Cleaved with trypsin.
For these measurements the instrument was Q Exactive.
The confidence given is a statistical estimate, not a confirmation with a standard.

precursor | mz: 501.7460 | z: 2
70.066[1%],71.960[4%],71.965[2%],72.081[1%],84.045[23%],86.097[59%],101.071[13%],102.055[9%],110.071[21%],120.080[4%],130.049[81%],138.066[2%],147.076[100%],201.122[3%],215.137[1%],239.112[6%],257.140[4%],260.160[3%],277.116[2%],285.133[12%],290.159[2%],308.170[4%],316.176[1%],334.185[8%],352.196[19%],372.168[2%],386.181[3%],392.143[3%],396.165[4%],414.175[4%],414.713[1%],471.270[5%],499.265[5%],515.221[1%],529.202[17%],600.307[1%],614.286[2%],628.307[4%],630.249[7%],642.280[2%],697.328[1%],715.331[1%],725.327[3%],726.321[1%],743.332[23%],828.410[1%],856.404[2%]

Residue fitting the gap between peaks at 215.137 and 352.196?
The step is 137.059; histidine (H) has residue mass 137.059 and matches it.

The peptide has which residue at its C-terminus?
Glutamine (Q)

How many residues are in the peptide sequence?
It has 8 residues.

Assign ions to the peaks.
147.076  y(1)
260.160  y(2)
215.137  b(2)
352.196  b(3)
499.265  b(4)
628.307  b(5)
743.332  b(6)
372.168  b(6)++
130.049  y(1)-NH3
334.185  b(3)-H2O
725.327  b(6)-H2O
471.270  a(4)
600.307  a(5)
239.112  int(TH)
257.140  int(HF-CO)
277.116  int(FE)
285.133  int(HF)
386.181  int(THF)
392.143  int(FED)
396.165  int(HFE-H2O)
414.175  int(HFE)
515.221  int(THFE)
529.202  int(HFED)
84.045  imm. E-H2O
86.097  imm. L/I
101.071  imm. Q
102.055  imm. E
110.071  imm. H
120.080  imm. F

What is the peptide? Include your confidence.
LTHFEDIQ [0.99]

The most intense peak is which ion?
Identity of m/z 147.076: y(1) - the last residue (Q), charge 1+.

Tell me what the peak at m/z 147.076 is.
m/z 147.076 represents y(1), namely the last residue (Q), charge 1+.